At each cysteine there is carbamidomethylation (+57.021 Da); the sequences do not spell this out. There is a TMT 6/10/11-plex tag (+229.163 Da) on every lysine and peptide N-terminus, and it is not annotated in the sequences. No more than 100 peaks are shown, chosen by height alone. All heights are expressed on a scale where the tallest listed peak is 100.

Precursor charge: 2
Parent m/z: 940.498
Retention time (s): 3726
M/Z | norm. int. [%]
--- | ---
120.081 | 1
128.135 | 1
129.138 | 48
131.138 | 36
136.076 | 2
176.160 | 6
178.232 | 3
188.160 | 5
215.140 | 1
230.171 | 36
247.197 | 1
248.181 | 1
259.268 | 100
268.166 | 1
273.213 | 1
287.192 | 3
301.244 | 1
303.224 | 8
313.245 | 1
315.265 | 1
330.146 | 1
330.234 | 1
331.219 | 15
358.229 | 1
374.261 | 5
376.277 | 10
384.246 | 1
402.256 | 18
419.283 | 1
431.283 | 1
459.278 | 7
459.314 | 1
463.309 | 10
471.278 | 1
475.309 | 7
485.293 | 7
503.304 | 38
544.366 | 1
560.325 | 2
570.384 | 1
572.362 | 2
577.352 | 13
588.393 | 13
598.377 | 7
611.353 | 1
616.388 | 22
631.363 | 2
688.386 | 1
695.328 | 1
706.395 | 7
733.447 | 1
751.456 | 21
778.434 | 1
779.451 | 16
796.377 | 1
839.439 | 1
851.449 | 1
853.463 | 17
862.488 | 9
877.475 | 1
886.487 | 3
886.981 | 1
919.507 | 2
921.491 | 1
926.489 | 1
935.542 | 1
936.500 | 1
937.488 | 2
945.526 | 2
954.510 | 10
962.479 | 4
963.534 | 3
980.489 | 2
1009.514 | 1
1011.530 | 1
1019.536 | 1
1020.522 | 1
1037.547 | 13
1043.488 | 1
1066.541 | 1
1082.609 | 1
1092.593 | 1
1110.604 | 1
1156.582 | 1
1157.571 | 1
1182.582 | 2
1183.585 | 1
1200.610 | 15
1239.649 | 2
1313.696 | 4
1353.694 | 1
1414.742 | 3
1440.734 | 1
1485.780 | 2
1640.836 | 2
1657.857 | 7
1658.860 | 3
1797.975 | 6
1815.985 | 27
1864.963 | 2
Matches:
#1 TATIYM(+15.99)TFENSK - 99%
Explained intensity: 65%
Bonds covered: 11 of 11
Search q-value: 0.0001
Taxon: Bacillus subtilis
Neutral mass: 1878.981 Da
Residues whose order the peaks leave open: none
Marked peaks:
376.277 y1+
463.309 y2+
577.352 y3+
706.395 y4+
853.463 y5+
954.510 y6+
331.219 b1+
402.256 b2+
503.304 b3+
616.388 b4+
779.451 b5+
926.489 b6+
560.325 y3-NH3+
688.386 y4-H2O+
936.500 y6-H2O+
937.488 y6-NH3+
1037.547 y7-CH4SO+
1200.610 y8-CH4SO+
1313.696 y9-CH4SO+
1414.742 y10-CH4SO+
1485.780 y11-CH4SO+
384.246 b2-H2O+
485.293 b3-H2O+
598.377 b4-H2O+
862.488 b6-CH4SO+
963.534 b7-CH4SO+
1110.604 b8-CH4SO+
1239.649 b9-CH4SO+
1353.694 b10-CH4SO+
303.224 a1+
374.261 a2+
475.309 a3+
588.393 a4+
751.456 a5+
215.140 internal TI
120.081 immonium F
136.076 immonium Y
230.171 intact tag
128.135 reporter
129.138 reporter
131.138 reporter

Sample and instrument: Biological source: Bacillus subtilis PY79. The sample: strain: PY79; material: mature spores; extract: high pH reversed-phase peptide fraction; fraction: 5. Peptides were generated by digestion with trypsin. The data come from Orbitrap Fusion.